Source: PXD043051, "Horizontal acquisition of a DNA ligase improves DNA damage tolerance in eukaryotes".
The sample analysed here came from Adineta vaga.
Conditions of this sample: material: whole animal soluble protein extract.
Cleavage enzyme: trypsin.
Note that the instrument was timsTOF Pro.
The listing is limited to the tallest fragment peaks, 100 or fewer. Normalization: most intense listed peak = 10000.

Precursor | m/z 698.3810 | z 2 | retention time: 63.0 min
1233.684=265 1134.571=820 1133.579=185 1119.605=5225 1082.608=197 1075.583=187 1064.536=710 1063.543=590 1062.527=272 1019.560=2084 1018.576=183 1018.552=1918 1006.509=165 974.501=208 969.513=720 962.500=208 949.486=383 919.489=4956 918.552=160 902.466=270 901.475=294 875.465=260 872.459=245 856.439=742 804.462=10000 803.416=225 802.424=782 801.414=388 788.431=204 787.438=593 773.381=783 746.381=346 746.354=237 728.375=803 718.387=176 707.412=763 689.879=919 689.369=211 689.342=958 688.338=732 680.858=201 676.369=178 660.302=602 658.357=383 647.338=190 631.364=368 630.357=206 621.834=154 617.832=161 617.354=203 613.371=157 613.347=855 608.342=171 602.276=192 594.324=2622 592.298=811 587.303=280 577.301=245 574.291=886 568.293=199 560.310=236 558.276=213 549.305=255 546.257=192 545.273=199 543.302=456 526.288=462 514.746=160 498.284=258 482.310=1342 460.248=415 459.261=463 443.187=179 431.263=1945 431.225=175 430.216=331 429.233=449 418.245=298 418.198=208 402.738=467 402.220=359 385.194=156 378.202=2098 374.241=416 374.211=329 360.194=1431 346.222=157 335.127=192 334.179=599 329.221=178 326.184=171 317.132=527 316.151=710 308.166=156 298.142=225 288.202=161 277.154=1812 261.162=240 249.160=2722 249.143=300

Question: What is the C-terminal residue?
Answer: It is lysine (K).

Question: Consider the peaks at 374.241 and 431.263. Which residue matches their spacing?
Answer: Gap of 57.022 observed, consistent with residue mass 57.021 for glycine (G).

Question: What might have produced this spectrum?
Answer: YITVDPLYGNLK [99%]

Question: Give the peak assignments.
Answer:
249.160	a2
277.154	b2
298.142	int. TVD-H2O
316.151	int. TVD
334.179	int. LYG
360.194	b3-H2O
374.241	y3
378.202	b3
402.738	y7++
429.233	int. ITVD
431.263	y4
459.261	b4-H2O
460.248	y8++
545.273	int. PLYGN
560.310	y10++
574.291	b5-H2O
577.301	y5-NH3
592.298	b5
594.324	y5
608.342	y11-NH3++
658.357	int. PLYGNL
689.342	b6
689.369	prec-H2O++
689.879	prec-NH3++
707.412	y6
787.438	y7-NH3
802.424	b7
804.462	y7
901.475	y8-H2O
902.466	y8-NH3
919.489	y8
1018.552	y9
1019.560	y9 iso1
1119.605	y10